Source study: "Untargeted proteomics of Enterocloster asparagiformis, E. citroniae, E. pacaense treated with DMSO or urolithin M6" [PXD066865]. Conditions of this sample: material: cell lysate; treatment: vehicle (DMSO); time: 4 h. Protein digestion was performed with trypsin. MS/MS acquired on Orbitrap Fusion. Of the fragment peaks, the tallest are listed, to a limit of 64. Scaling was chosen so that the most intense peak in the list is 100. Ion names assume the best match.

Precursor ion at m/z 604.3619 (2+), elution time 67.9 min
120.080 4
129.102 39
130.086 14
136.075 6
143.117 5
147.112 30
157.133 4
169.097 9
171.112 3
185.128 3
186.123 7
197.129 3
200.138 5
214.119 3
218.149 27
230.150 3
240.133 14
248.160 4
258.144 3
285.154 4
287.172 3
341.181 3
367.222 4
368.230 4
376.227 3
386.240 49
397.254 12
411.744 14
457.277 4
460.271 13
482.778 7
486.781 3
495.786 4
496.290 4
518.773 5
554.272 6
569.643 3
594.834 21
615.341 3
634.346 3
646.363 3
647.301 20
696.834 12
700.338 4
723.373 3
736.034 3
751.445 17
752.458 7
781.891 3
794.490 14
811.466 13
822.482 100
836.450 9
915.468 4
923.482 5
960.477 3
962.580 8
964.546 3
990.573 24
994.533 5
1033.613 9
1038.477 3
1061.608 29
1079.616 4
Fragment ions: y1-H2O+ at 129.102 | y1-NH3+ at 130.086 | y1+ at 147.112 | internal AP at 169.097 | internal PV at 197.129 | y2-H2O+ at 200.138 | y2+ at 218.149 | internal AAP at 240.133 | internal VSA at 258.144 | b7-H2O++ at 367.222 | y4-H2O+ at 368.230 | b7++ at 376.227 | y4+ at 386.240 | b3+ at 397.254 | b8++ at 411.744 | y5+ at 457.277 | b9++ at 460.271 | b10-H2O++ at 486.781 | b10++ at 495.786 | b10++ iso1 at 496.290 | y7+ at 615.341 | b7+ at 751.445 | a8+ at 794.490 | y9+ at 811.466 | b8+ at 822.482 | a10+ at 962.580 | b10+ at 990.573 | a11+ at 1033.613 | b11+ at 1061.608
Leading candidate: (+27.99)-IVRPVSAAPAAK (85%)
Modified residues: formylation on the N-terminus; Elemental formula: C54H94N16O15; Bonds covered: 7 of 11; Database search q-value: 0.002; Residues the ladder does not order: I1-R3, P4-V5, S6-A7